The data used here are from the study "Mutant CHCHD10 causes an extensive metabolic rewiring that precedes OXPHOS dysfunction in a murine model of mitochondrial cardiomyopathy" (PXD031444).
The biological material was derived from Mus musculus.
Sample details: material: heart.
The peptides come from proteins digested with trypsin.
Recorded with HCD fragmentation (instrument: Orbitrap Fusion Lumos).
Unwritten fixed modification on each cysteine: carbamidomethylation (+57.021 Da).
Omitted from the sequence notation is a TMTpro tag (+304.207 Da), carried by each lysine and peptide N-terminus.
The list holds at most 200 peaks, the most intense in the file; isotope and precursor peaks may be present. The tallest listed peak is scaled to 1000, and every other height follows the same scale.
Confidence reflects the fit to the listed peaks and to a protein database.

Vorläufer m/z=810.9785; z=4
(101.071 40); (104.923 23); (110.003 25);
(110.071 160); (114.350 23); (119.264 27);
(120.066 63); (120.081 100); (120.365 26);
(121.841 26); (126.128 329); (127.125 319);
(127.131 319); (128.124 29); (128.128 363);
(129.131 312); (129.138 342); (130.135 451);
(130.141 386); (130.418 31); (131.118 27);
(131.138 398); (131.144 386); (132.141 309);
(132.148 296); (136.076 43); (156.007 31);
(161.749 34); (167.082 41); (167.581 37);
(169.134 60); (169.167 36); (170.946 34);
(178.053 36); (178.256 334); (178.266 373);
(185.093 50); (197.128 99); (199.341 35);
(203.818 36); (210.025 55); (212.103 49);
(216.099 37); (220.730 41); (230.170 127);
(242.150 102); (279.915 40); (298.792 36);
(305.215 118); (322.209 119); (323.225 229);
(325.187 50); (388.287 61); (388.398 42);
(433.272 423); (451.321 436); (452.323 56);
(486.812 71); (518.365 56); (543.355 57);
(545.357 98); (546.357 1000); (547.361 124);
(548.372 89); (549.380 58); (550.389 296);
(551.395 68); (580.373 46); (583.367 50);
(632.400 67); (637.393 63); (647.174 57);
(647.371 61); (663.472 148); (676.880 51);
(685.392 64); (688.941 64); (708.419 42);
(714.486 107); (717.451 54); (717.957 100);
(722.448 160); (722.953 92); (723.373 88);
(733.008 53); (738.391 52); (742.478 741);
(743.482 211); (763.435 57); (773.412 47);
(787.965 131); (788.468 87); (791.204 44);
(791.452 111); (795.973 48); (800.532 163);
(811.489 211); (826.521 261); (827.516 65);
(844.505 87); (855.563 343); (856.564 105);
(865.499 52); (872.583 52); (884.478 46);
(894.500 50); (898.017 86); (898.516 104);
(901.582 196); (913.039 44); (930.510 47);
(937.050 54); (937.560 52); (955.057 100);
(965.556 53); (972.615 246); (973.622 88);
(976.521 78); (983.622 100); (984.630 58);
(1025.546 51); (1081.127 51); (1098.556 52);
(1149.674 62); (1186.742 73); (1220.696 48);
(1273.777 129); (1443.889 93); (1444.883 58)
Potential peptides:
  QIPVLQTNNGPSLMGLSTIATHLVK | 90%
Mods: only the fixed ones | Chemical formula: C132[13C]14H248N34[15N]4O41S | Monoisotopic mass: 3239.8561 Da | Explained intensity: 68% | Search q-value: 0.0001 | Order not shown by the fragments: P3-V4, T7-S12, G15-L16
Assignments:
546.357 → b2
742.478 → b4
130.135 → tag reporter
451.321 → y1
433.272 → b1
131.138 → tag reporter
130.141 → tag reporter
131.144 → tag reporter
128.128 → tag reporter
855.563 → b5
129.138 → tag reporter
126.128 → tag reporter
127.131 → tag reporter
127.125 → tag reporter
129.131 → tag reporter
132.141 → tag reporter
132.148 → tag reporter
550.389 → y2
972.615 → y6
743.482 → b4 isotope
901.582 → y5
800.532 → y4
110.071 → imm. H
722.448 → y11^2+
663.472 → y3
787.965 → y12^2+
1273.777 → y9
547.361 → b2 isotope
305.215 → intact tag
714.486 → a4
856.564 → b5 isotope
242.150 → LQ internal
983.622 → b6
197.128 → PV internal
1443.889 → y11
722.953 → y11^2+ isotope
973.622 → y6 isotope
788.468 → y12^2+ isotope
844.505 → y13^2+
1186.742 → y8
486.812 → y6^2+
551.395 → y2 isotope
637.393 → y9^2+
169.134 → PV-CO internal
1444.883 → y11 isotope
984.630 → b6 isotope
543.355 → y7^2+
452.323 → y1 isotope
518.365 → a2
185.093 → PS internal
167.082 → PS-H2O internal
101.071 → imm. Q
216.099 → TN internal
128.124 → tag reporter